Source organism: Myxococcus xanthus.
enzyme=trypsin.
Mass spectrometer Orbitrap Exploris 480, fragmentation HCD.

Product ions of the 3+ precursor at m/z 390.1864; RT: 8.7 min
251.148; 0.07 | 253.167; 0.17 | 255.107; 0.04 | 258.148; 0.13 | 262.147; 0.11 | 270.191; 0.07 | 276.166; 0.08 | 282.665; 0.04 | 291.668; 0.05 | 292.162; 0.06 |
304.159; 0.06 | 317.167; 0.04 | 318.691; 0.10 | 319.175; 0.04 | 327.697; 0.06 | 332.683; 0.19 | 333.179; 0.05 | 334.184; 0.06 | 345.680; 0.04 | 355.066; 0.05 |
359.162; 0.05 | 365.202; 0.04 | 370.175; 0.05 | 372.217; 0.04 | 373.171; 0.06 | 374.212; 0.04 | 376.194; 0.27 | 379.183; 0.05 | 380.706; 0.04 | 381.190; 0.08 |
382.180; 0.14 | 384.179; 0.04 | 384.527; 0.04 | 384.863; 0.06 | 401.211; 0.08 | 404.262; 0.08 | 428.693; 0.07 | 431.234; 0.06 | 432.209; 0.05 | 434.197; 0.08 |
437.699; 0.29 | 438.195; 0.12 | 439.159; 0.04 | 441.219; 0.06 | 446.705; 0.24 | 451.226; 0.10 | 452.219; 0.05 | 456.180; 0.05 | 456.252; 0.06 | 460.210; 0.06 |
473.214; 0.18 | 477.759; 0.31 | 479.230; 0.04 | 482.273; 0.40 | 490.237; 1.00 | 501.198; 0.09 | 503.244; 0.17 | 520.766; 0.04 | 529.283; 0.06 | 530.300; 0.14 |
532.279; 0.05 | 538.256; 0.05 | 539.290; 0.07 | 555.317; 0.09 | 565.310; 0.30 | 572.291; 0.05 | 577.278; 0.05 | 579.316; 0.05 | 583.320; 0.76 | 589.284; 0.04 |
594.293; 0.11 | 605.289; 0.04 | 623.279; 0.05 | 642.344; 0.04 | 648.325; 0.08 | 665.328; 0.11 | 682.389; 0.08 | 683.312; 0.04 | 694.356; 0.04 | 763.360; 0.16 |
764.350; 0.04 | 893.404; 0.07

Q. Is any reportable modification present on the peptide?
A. Negative.

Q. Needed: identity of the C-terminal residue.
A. Arginine (R)

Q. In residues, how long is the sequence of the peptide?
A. 9 residues.

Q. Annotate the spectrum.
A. y4-H2O^2 = 258.15 | y2 = 276.17 | y6-H2O^2 = 373.17 | y6^2 = 382.18 | prec-H2O^3 = 384.18 | y3 = 404.26 | y7-H2O^2 = 437.70 | b7-H2O^2 = 438.20 | y7^2 = 446.71 | y8^2 = 503.24 | y5 = 648.33 | y6 = 763.36 | b7 = 893.40

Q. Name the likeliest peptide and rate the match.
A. YLEDDEKTR
ID confidence: 99%

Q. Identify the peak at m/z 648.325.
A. The peak at m/z 648.325 belongs to y5, i.e. the last 5 residues (DEKTR), charge 1+.